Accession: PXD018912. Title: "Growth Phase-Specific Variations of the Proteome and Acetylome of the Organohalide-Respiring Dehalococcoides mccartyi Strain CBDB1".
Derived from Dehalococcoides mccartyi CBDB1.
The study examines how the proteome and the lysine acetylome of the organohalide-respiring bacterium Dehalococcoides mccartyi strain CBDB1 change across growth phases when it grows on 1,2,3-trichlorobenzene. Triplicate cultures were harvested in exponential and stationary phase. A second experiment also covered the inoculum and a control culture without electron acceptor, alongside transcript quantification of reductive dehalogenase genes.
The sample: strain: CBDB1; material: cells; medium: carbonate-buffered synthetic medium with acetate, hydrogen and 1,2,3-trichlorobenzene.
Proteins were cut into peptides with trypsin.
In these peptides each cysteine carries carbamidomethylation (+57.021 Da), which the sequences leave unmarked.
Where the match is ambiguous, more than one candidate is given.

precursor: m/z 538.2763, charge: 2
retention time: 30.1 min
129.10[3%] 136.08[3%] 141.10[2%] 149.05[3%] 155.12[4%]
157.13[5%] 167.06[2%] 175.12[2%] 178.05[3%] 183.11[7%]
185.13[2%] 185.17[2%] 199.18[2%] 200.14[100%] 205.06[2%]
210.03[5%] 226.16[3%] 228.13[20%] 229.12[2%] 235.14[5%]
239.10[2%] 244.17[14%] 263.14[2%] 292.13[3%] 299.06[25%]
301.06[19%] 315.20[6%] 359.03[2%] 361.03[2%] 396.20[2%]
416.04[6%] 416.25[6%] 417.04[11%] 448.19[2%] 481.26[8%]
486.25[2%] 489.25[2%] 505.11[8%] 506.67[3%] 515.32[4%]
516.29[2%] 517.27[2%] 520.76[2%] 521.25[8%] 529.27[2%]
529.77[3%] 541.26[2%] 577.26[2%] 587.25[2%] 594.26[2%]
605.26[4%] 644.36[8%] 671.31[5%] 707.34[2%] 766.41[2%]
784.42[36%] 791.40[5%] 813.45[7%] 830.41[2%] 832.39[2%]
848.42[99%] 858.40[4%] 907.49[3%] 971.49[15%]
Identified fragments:
y2 +PK	244.17
y3 +A	315.20
y4 +T	416.25
y5 +V	515.32
y6 +E	644.36
y7 +M(+15.99)	791.40
y7 2+	396.20
y8 +G	848.42
y9 2+ +I	481.26
b2 +NI	228.13
b8	832.39
y1-H2O	129.10
y2-H2O	226.16
y8-CH4SO	784.42
y8-H2O	830.41
a2	200.14
p-H2O 2+	529.27
p-NH3 2+	529.77
internal GM(+15.99)	205.06
internal EV	229.12
Possible identities:
1. NIGM(+15.99)EVTAPK: 0.99
Explained intensity: 62% | Bond coverage: 8 of 9 | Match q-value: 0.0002 | Protein match: LL-diaminopimelate aminotransferase (dapL, Q3ZXC8) | Protein positions: 310-319 | Neutral mass: 1074.538 Da | Order not fixed by the main ion series: P9-K10